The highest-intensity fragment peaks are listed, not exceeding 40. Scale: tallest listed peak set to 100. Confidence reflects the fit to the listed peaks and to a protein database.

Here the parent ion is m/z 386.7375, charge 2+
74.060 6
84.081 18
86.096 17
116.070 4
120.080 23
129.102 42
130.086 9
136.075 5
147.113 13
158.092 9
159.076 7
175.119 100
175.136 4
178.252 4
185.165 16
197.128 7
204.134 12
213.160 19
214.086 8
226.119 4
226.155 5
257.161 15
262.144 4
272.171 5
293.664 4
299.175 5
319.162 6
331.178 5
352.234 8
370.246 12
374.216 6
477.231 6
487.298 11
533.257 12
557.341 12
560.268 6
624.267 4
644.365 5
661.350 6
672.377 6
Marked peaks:
  175.119 y1
  557.341 y5
  644.365 y6
  158.092 y1-NH3
  74.060 imm. T
  84.081 imm. K-NH3
  86.096 imm. L/I
Peptide call: KSPITAR
P(correct): 90%
Alternatives: none
Modifications: none
Formula: C33H61N11O10
Mass error: +0.2 ppm
Intensity explained: 35%
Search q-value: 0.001
Precursor neutral mass: 771.460 Da
Stretches of unproven order: P3-A6

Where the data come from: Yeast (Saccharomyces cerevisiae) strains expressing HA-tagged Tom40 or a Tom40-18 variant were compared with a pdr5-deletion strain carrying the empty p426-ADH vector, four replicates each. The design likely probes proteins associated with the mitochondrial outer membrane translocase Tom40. Digestion enzyme: trypsin. Ions fragmented via HCD.